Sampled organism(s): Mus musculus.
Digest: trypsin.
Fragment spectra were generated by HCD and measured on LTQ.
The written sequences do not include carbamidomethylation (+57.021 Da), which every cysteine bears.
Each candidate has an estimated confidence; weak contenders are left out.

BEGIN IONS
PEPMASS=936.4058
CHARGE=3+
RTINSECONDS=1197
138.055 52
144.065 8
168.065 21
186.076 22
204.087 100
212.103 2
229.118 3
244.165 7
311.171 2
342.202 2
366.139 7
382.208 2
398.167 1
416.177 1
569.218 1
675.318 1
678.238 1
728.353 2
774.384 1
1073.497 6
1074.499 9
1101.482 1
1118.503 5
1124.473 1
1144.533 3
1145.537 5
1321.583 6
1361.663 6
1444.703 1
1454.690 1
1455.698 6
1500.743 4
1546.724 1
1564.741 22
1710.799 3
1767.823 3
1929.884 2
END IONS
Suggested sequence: VELVAM[+15.9949]N[+1444.5339]ETDPK selected as M+1
Match probability: 0.90
Modifications: oxidation on M6 and an N-glycan of composition HexNAc4Hex3Fuc1 on N7
Matched intensity: 81%
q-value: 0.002
Source protein: Glutamate receptor ionotropic, NMDA 2B (Grin2b, Q01097)
Location: 68-79
Species: Mus musculus
Observed mass: 2806.196 Da (M+1 peak)
Residues whose order the peaks leave open: V1-E2, V4-D10, P11-K12
Peak labels:
138.055  HexNAc fragment oxonium
144.065  HexNAc fragment oxonium
168.065  HexNAc-2H2O oxonium
186.076  HexNAc-H2O oxonium
204.087  HexNAc oxonium
229.118  b2
244.165  y2
342.202  b3
366.139  HexHexNAc oxonium
1101.482  b10-NH3
1118.503  b10
1361.663  Y0
1564.741  Y1
1710.799  Y1+Fuc
1767.823  Y2
1929.884  Y3